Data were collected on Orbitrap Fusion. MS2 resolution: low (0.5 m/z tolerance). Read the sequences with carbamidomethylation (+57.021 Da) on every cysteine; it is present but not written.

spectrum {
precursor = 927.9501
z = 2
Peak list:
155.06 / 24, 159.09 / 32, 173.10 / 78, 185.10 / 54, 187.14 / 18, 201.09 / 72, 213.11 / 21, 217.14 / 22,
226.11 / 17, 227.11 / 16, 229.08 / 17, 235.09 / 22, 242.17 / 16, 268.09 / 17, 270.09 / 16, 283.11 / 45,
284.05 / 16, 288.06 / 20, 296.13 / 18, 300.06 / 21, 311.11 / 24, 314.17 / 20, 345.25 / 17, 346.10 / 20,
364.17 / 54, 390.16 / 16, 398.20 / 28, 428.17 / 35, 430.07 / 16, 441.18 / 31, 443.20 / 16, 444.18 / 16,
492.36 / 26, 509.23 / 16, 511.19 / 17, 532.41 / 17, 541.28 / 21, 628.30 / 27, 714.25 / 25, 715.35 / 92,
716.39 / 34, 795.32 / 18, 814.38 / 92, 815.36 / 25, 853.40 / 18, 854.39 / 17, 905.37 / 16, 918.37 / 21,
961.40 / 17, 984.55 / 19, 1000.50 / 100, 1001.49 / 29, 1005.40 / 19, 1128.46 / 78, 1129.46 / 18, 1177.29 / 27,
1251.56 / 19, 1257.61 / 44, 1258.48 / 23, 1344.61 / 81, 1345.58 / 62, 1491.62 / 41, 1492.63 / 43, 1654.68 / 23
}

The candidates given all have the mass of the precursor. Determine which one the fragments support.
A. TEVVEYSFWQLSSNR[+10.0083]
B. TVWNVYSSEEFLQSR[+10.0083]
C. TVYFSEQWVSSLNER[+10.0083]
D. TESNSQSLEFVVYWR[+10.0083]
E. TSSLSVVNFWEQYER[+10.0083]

TVYFSEQWVSSLNER[+10.0083], choice C. Looking at matched b and y ions, we get 2 for A, 6 for B, 16 for C, 1 for D and 2 for E.

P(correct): 99%
Peaks accounted for: 159.09 -> imm. W, 173.10 -> a2, 185.10 -> y1, 201.09 -> b2, 296.13 -> y2-18, 314.17 -> y2, 346.10 -> b3-18, 364.17 -> b3, 428.17 -> y3, 511.19 -> b4, 541.28 -> y4, 628.30 -> y5, 715.35 -> y6, 716.39 -> y6 isotope, 814.38 -> y7, 815.36 -> y7 isotope, 1000.50 -> y8, 1001.49 -> y8 isotope, 1128.46 -> y9, 1129.46 -> y9 isotope, 1257.61 -> y10, 1258.48 -> y10 isotope, 1344.61 -> y11, 1345.58 -> y11 isotope, 1491.62 -> y12, 1492.63 -> y12 isotope, 1654.68 -> y13